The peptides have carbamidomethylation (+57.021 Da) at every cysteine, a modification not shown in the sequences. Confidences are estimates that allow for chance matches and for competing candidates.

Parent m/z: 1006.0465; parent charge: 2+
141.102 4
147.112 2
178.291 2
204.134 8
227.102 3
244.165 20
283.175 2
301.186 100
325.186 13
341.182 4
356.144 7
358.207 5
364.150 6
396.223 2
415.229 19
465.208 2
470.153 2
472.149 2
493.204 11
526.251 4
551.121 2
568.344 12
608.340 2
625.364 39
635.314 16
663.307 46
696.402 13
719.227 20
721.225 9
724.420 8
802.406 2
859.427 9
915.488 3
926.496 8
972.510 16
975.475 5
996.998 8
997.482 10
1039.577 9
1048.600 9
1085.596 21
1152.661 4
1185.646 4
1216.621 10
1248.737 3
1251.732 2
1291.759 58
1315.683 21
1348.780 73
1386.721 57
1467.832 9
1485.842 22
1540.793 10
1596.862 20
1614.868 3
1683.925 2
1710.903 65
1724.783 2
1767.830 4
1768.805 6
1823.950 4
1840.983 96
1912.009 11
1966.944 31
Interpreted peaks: none
Putative IDs: unassigned
Neutral mass: 2010.078 Da

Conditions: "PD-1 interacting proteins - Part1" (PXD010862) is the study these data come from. In terms of species, the sample is from Mus musculus. Short-term expanded CD4+ T cells were lysed in n-dodecyl-β-maltoside buffer. Affinity purification was on Strep-Tactin beads with D-biotin elution, then tryptic digestion. Analysis was on an Orbitrap Fusion Lumos using DDA HCD for the spectral library and SWATH-MS for quantification. Conditions of this sample: material: CD4+ effector T cells; extract: Strep-Tactin affinity purification of PD-1 complexes. Digestion: trypsin. MS used: Orbitrap Fusion Lumos. The software merged each recognised isotope cluster into one peak at charge 1.